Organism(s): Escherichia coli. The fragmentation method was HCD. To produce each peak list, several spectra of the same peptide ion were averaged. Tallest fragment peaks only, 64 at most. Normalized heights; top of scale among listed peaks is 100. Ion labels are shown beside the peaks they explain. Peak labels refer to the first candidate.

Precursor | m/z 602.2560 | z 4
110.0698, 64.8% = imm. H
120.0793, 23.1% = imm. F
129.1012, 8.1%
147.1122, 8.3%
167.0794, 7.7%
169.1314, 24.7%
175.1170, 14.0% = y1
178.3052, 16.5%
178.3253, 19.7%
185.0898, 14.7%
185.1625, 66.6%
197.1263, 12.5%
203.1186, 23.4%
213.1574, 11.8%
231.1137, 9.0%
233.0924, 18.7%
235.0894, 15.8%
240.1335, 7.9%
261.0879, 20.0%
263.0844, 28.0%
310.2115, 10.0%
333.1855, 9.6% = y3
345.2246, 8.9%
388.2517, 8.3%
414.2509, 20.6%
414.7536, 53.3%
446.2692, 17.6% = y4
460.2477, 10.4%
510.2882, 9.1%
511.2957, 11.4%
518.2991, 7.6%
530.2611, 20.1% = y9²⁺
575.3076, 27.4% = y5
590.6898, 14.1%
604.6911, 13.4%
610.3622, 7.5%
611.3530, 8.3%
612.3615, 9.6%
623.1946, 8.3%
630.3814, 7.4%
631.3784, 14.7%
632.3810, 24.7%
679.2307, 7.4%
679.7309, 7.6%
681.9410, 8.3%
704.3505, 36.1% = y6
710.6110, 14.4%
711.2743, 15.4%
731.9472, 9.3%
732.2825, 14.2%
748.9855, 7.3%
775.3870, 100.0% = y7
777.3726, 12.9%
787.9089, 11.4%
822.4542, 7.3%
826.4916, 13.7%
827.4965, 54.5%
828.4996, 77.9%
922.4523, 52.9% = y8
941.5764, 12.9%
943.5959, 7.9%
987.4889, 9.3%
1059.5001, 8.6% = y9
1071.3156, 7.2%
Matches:
  LSC[Carbamidomethyl]GNGGSHC[Carbamidomethyl]DAMHFAEELTGR, probable
Modifications: carbamidomethylation on C3 and carbamidomethylation on C10 | Chemical formula: C96H148N32O35S3 | Monoisotopic mass: 2404.9947 Da | From protein: Phosphoheptose isomerase (gmhA, P63224) | Residues: 48-69 | Order not shown by the fragments: L1-M13, T20-G21